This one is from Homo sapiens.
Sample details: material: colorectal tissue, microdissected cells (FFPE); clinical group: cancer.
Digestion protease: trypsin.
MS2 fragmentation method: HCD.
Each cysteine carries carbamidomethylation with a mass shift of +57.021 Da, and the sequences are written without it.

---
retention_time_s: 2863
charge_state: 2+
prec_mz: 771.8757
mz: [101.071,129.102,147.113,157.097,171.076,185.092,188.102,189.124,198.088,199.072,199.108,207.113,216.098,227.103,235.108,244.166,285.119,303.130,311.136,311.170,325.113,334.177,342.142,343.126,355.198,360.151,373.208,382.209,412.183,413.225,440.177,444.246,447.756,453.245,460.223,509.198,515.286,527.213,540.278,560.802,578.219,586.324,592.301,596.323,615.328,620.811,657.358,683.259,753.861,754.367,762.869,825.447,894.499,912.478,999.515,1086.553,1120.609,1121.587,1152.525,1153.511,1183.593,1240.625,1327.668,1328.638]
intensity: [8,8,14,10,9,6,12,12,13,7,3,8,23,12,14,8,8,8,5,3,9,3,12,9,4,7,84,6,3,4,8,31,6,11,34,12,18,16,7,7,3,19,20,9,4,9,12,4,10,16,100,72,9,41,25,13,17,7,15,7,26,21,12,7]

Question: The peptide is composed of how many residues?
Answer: 17 residues long.

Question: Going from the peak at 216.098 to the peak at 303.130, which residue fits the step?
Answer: Here the gap is 87.032, a match for serine (S) with its residue mass of 87.032.

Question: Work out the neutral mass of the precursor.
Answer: Result 1541.737 Da; calc: (m/z − 1.00728) × 2.

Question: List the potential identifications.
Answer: QSSGPSSSPAAAAAPEK (0.99)

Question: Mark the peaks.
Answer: 101.07 a1, 129.10 y1-H2O, 147.11 y1, 157.10 int PS-CO, 185.09 int PS, 188.10 a2, 198.09 b2-H2O, 199.07 b2-NH3, 199.11 int PE-CO, 216.10 b2, 227.10 int PE, 285.12 b3-H2O, 303.13 b3, 311.17 int PAAA, 342.14 b4-H2O, 343.13 b4-NH3, 355.20 y3-H2O, 360.15 b4, 373.21 y3, 382.21 int PAAAA, 413.23 y9++, 440.18 b5-NH3, 444.25 y4, 453.25 int PAAAAA, 515.29 y5, 527.21 b6-NH3, 586.32 y6, 592.30 y13++, 620.81 y14++, 657.36 y7, 762.87 precursor-H2O++, 825.45 y9, 912.48 y10, 999.52 y11, 1086.55 y12, 1152.53 b14-H2O, 1153.51 b14-NH3, 1183.59 y13, 1240.63 y14

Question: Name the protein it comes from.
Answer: CAP-Gly domain-containing linker protein 2 (CLIP2, Q9UDT6), residues 47 to 63.